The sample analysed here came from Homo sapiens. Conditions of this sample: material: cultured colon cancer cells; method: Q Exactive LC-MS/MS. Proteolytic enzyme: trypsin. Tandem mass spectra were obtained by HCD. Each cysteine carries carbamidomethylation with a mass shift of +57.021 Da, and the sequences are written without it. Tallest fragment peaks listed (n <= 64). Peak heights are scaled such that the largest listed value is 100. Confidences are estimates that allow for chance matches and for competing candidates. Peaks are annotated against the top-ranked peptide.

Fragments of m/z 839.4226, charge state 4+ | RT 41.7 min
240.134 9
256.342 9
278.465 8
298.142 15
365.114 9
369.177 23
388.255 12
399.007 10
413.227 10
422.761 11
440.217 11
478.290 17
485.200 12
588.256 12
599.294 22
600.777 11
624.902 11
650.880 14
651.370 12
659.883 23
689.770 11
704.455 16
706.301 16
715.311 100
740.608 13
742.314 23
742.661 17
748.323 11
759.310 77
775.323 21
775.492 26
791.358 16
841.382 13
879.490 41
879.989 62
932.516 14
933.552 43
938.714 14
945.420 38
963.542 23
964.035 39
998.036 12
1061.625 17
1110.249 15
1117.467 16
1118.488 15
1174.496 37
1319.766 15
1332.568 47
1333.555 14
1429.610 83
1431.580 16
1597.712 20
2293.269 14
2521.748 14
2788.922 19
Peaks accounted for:
240.134 internal AAP
298.142 internal PEA
369.177 internal PEAA
388.255 b7²⁺
413.227 y3
422.761 b8-H2O²⁺
440.217 internal PEAAA
478.290 b4
485.200 internal PGTGGD
599.294 y5
650.880 b12-H2O²⁺
651.370 b12-NH3²⁺
659.883 b12²⁺
704.455 b6
706.301 y14-H2O²⁺
715.311 y14²⁺
742.314 y15-NH3²⁺
759.310 y6
775.492 b7
879.490 b17²⁺
879.989 b17²⁺ isotope
933.552 b9
945.420 y8
963.542 b19²⁺
964.035 b19²⁺ isotope
1061.625 b10
1117.467 y10
1174.496 y11
1332.568 y13
1429.610 y14
1597.712 y16
Best candidate: RLAHLLASAQKEPEAAAPAPGTGGDSVCGETHR [fairly high, 90%]
Mass error: +2.3 ppm
Matched intensity: 73%
Protein: Golgin subfamily A member 2 (GOLGA2, Q08379)